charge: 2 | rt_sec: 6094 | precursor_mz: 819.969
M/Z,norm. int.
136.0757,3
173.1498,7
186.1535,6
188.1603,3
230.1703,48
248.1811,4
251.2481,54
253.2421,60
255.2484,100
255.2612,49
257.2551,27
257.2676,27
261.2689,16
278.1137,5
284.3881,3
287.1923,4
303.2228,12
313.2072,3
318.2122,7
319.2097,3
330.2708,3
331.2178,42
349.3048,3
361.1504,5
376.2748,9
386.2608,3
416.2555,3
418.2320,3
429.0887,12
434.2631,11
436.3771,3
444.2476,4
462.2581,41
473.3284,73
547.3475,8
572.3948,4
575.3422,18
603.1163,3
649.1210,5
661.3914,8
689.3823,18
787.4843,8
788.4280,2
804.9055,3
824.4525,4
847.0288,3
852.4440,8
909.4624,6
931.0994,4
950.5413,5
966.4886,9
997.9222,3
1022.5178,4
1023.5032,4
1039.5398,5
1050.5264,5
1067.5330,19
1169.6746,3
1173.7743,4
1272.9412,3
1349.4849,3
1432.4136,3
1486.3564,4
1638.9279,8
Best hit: [TMT6plex]-TMINYGGTVPK[TMT6plex] (99%)
Molecular formula: C68[13C]8H125N15[15N]2O20S
Calculated mass: 1637.9217 Da
Intensity explained: 45%
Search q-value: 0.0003
Protein match: SEC14-like lipid binding 7 (A0A3Q2DXC8)
Residues: 183-193
Residues whose order the peaks leave open: none
Interpreted peaks: 376.2748 -> y1 +K[TMT6plex] | 473.3284 -> y2 +P | 572.3948 -> y3 +V | 787.4843 -> y6 +GGT | 950.5413 -> y7 +Y | 331.2178 -> b1 +[TMT6plex]-T | 462.2581 -> b2 +M | 575.3422 -> b3 +I | 689.3823 -> b4 +N | 852.4440 -> b5 +Y | 909.4624 -> b6 +G | 966.4886 -> b7 +G | 1067.5330 -> b8 +T | 444.2476 -> b2-H2O | 303.2228 -> a1 | 434.2631 -> a2 | 547.3475 -> a3 | 661.3914 -> a4 | 824.4525 -> a5 | 1039.5398 -> a8 | 1638.9279 -> precursor | 278.1137 -> int. YGG | 136.0757 -> imm Y | 230.1703 -> tag ion

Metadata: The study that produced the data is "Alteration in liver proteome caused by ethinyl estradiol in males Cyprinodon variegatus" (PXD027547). Biological source: Cyprinodon variegatus. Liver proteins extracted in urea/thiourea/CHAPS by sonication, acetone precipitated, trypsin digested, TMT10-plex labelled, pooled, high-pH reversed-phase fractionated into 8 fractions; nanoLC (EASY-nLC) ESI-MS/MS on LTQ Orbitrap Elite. Conditions of this sample: run type: fraction series; material: liver; sex: male; TMT mix: 5 ethinyl estradiol 100 ng/L pools and 5 solvent control (DMSO) pools; time: 7 days exposure. Enzyme used for proteolysis: trypsin. Spectra were acquired on LTQ Orbitrap Elite.